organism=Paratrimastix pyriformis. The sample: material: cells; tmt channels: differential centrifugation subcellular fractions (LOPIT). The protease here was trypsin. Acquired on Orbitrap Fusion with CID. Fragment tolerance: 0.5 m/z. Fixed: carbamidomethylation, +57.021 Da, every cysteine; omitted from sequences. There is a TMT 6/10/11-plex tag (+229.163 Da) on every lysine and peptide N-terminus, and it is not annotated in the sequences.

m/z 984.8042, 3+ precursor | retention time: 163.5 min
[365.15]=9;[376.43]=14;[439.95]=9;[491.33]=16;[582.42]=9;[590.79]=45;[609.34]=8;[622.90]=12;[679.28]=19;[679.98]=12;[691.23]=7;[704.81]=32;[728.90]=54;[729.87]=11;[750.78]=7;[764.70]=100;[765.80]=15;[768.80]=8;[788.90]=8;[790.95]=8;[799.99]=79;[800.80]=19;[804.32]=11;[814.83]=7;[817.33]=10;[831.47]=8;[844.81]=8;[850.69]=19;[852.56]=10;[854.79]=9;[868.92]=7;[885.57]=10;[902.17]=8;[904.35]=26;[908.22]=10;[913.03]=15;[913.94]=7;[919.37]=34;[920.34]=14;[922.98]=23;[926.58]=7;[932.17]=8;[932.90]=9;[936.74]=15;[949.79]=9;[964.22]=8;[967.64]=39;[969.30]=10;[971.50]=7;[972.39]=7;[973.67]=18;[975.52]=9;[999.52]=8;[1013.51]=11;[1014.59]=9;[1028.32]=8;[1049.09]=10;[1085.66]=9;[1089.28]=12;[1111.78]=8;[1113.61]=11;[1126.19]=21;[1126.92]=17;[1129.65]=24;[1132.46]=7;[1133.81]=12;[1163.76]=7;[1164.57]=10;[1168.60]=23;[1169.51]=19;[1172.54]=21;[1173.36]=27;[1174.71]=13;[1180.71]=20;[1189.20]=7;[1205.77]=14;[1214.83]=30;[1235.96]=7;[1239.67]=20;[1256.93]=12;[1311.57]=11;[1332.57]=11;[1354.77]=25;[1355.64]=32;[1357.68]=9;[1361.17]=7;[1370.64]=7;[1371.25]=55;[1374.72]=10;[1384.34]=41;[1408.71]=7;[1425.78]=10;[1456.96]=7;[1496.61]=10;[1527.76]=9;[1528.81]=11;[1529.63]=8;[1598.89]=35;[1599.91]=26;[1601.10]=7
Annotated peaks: 728.90: b11++, 764.70: b12++, 799.99: b13++, 919.37: b6+, 920.34: b6+ iso1, 969.30: b17++, 999.52: b7-NH3+, 1129.65: y10+ or b8+, 1239.67: y12-H2O+, 1354.77: y13+, 1357.68: b10+, 1425.78: y14+, 1456.96: b11+, 1496.61: y15+, 1527.76: b12+, 1598.89: b13+, 1599.91: b13+ iso1
Best candidate: CSDQAQPIDLVAAPGAIYEADGMYPA, 0.90
Chemical formula: C126[13C]4H199N30[15N]O43S2; Calculated mass: 2951.3884 Da; Precursor neutral mass: 2951.391 Da; Residues whose order the peaks leave open: C1-Q6, P7-L10, P14-I17, Y18-A26